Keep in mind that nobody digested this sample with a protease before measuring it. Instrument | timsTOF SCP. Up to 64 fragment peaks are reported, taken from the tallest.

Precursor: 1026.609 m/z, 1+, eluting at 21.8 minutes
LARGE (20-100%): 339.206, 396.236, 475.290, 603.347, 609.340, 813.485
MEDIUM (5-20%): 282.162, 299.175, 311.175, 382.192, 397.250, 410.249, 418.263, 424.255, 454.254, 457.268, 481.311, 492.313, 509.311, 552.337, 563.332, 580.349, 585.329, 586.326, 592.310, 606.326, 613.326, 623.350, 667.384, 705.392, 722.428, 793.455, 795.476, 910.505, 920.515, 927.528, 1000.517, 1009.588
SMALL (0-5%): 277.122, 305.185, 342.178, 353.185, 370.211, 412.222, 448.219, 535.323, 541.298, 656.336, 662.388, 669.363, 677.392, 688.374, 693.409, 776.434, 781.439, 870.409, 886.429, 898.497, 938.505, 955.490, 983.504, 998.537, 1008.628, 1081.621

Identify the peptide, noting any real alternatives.
- VNPIQGLASK (confident, 99%)

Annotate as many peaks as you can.
305.185: y3; 418.263: y4; 475.290: y5; 603.347: y6; 813.485: y8; 927.528: y9; 311.175: b3; 424.255: b4; 609.340: b6; 722.428: b7; 793.455: b8; 457.268: y5-18; 585.329: y6-18; 586.326: y6-17; 795.476: y8-18; 910.505: y9-17; 592.310: b6-17; 705.392: b7-17; 776.434: b8-17; 1009.588: p-17; 299.175: internal IQG; 339.206: internal PIQ; 370.211: internal QGLA; 509.311: internal PIQGL; 580.349: internal PIQGLA

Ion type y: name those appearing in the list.
y3, y4, y5, y6, y8 and y9.